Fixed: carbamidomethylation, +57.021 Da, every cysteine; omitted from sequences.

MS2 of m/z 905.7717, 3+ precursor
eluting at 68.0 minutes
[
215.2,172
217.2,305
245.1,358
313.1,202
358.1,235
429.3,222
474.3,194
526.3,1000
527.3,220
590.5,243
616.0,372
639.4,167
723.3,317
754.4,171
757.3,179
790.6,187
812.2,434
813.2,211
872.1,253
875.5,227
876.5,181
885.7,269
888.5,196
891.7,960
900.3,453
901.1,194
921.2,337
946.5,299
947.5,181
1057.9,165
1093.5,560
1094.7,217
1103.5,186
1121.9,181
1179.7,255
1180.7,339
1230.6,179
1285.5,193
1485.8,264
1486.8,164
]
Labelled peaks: y4 at 474.3 | y9 at 875.5 | y10 at 946.5 | y11 at 1093.5 | y12 at 1230.6 | y12++ at 616.0 | y22++ at 1103.5 | b2 at 313.1 | b14 at 1485.8 | b15++ at 812.2 | b16++ at 885.7 | b17++ at 921.2 | b20++ at 1057.9 | b22++ at 1121.9 | b25++ at 1285.5 | b6 or y14++ at 723.3 | y10 13C at 947.5 | y11 13C at 1094.7 | b14 13C at 1486.8
Interpretation: (+43.01)-LRPTPDEGAGSFTLHFAGESAGPTEK
Probability: 0.25
Not ruled out: none of these [0.75]
Neutral mass: 2714.293 Da

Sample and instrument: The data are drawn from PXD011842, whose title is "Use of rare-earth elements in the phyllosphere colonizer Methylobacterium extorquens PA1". Biological source: Methylorubrum extorquens PA1. Sample conditions: strain: PA1; material: bacterial cells. The proteins were cleaved with trypsin. Instrument = Orbitrap Fusion; fragmentation = HCD. Expect fragment mass errors of up to 0.5 m/z.